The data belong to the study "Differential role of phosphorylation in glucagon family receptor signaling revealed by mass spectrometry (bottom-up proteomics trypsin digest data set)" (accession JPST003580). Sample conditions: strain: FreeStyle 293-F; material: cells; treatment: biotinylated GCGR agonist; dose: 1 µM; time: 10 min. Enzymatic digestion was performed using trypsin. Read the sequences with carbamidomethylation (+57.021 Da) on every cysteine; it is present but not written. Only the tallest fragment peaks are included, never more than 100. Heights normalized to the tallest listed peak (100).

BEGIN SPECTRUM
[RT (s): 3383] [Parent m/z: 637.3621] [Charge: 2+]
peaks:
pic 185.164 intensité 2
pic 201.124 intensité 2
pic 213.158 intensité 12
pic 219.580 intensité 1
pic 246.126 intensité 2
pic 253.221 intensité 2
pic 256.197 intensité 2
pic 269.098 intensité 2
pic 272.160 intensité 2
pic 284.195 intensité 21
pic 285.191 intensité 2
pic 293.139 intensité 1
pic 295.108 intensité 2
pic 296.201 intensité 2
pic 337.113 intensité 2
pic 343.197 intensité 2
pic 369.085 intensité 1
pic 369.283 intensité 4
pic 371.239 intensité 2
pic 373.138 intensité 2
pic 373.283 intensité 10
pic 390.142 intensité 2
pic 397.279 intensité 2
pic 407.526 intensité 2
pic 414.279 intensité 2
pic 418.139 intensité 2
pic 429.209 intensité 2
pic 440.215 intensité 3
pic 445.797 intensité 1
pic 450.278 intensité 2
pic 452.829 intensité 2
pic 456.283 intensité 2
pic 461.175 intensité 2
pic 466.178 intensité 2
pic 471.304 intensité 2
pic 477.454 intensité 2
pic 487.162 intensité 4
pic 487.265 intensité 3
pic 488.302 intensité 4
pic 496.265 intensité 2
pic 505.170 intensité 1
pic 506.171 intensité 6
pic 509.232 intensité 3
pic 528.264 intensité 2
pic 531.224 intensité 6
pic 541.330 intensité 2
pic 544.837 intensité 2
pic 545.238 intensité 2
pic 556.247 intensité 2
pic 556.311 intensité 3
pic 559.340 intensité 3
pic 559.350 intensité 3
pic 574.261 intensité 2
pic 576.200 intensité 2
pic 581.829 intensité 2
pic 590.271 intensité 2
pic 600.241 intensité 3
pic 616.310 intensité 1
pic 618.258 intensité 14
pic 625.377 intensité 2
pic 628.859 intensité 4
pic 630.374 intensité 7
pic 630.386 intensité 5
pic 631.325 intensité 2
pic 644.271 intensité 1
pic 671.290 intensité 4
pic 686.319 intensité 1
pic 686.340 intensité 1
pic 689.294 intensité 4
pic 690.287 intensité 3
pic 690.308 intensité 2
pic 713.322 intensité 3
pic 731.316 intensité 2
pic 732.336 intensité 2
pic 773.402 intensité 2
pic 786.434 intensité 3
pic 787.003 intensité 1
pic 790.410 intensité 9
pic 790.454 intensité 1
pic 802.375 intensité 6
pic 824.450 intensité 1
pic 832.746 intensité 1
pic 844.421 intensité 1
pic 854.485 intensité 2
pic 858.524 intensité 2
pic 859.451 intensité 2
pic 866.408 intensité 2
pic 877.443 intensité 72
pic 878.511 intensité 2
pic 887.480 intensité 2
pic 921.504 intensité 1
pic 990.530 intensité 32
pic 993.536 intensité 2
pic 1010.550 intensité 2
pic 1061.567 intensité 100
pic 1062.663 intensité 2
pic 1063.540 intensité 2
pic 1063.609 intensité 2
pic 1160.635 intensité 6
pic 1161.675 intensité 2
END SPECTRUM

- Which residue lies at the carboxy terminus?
  Lysine [K].

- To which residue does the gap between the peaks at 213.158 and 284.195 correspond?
  They sit 71.037 apart, and that matches alanine (A) (residue mass 71.037).

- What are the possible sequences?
  IVAISCAADILK (99%)

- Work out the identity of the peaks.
  373.283 is y3 +ILK; 488.302 is y4 +D; 559.340 is y5 +A; 630.386 is y6 +A; 790.410 is y7 +C; 877.443 is y8 +S; 990.530 is y9 +I; 1061.567 is y10 +A; 1160.635 is y11 +V; 213.158 is b2 +IV; 284.195 is b3 +A; 397.279 is b4 +I; 541.330 is y5-H2O; 859.451 is y8-H2O; 487.265 is y9-NH3++; 185.164 is a2; 256.197 is a3; 369.283 is a4; 628.859 is precursor-NH3++; 201.124 is int IS; 272.160 is int AIS; 390.142 is int SCAA; 418.139 is int CAAD

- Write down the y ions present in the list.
  y3, y4, y5, y6, y7, y8, y9, y10 and y11.

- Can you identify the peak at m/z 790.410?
  The signal at m/z 790.410 is annotated y7: the last 7 residues (CAADILK), charge 1+.